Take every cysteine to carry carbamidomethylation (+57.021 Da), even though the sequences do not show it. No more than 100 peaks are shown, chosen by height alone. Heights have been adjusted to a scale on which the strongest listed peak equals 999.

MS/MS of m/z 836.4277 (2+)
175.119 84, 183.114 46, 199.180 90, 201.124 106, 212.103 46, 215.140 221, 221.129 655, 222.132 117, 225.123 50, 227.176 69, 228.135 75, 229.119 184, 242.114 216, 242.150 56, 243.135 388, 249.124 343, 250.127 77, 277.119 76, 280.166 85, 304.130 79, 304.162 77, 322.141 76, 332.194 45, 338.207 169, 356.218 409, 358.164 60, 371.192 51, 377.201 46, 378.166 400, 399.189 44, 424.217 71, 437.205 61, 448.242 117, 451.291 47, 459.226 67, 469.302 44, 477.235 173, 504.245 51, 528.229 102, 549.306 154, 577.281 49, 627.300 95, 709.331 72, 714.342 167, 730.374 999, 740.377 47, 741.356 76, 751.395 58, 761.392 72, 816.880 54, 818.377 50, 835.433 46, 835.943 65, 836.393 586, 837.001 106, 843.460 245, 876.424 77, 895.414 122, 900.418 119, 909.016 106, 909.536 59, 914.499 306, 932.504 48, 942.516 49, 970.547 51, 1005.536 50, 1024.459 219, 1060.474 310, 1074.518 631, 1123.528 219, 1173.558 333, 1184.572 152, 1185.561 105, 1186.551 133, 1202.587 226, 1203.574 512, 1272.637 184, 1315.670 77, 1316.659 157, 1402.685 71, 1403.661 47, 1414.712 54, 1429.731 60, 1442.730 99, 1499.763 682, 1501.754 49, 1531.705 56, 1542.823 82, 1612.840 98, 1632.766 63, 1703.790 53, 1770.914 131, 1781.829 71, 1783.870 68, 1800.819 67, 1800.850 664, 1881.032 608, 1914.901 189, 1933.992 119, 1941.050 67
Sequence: EILIQ(deam)CALPSLEER - 98%
Mods: deamidation on Q5
Formula: C72H122N18O25S
Calculated monoisotopic mass: 1670.8549 Da
Share of listed intensity explained: 30%
Bond coverage: 10 of 13
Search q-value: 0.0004
Precursor neutral mass: 1670.841 Da
Stretches of unproven order: P9-E12
Labelled peaks:
175.119  y1
215.140  a2
225.123  b2-H2O
243.135  b2
304.162  y2
338.207  b3-H2O
356.218  b3
451.291  b4-H2O
469.302  b4
730.374  y6
741.356  b6-NH3
843.460  y7
914.499  y8
1074.518  y9
1186.551  y10-NH3
1203.574  y10
1316.659  y11
1429.731  y12
1542.823  y13

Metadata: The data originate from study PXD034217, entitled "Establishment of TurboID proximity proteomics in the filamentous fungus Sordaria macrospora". The sample material stems from Sordaria macrospora. Proteins were digested with trypsin. What were the spectra measured on? Q Exactive HF. Fragments with a clear isotope pattern were recalculated as singly charged ions.